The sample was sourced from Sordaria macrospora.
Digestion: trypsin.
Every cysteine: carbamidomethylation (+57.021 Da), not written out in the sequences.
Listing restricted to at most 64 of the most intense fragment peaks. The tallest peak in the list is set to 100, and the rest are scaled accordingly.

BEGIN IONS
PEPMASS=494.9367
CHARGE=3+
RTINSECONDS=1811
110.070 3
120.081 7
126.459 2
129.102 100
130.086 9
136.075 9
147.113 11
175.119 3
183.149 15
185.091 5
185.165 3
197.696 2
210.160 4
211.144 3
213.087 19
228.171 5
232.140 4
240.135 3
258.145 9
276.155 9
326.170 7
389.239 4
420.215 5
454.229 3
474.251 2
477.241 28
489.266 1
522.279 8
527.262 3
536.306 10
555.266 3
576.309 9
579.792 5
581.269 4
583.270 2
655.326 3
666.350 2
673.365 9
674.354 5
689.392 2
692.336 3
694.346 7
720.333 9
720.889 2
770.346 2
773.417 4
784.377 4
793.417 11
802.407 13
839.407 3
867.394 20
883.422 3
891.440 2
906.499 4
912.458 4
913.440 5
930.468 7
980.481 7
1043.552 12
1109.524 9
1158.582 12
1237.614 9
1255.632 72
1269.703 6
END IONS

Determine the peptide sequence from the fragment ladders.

The neutral mass of the precursor (m/z 494.9367, 3+) is 1481.788 Da.

In the y series, reading runs from the C-terminus and begins at water plus a proton (19.018):
y1 147.113: +128.095 = K
y2 276.155: +129.042 = E
y3 389.239: +113.084 = L/I
y4 536.306: +147.067 = F
y5 673.365: +137.059 = H
y6 802.407: +129.042 = E
y7 930.468: +128.061 = Q
y8 1043.552: +113.084 = L/I
y9 1158.582: +115.030 = D
y10 1255.632: +97.050 = P
Subtracting the last y ion from MH+: 227.16 = a gap, perhaps K + V

These steps get as far as [227.16 Da]PDLQEHFLEK, leaving the gaps open. Each L may be isoleucine.

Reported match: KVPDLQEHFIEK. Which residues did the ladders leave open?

KV accounts for the 227.16 gap (calc. 227.163).
The peptide's calculated mass is 1481.788 Da.

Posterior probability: 0.99
Annotation: y1-18 at 129.10 | y10 at 1255.63 | PD internal at 213.09 | y6 at 802.41 | y8 at 1043.55 | y9 at 1158.58 | y1 at 147.11 | y4 at 536.31 | y5 at 673.37 | y10-18 at 1237.61 | y2 at 276.16 | y2-18 at 258.15 | PDLQEH internal at 720.33 | y1-17 at 130.09 | y8^2 at 522.28 | y7 at 930.47 | F immonium at 120.08 | PDL internal at 326.17 | PD-28 internal at 185.09 | b2 at 228.17 | y9^2 at 579.79 | y7-17 at 913.44 | y3 at 389.24 | b2-18 at 210.16 | y7-18 at 912.46 | H immonium at 110.07 | PDLQ internal at 454.23 | EHFI internal at 527.26 | b2-17 at 211.14 | b8^2 at 474.25 | PDLQE internal at 583.27 | p-17^3 at 489.27
Further peaks fit a co-eluting peptide: SQVHEIVLVGGSTR/3 at m/z 494.61, with y1 at 175.12 | y5 at 477.24 | y6 at 576.31 | b5 at 581.27 | y7 at 689.39 | b7 at 793.42 | b8 at 906.50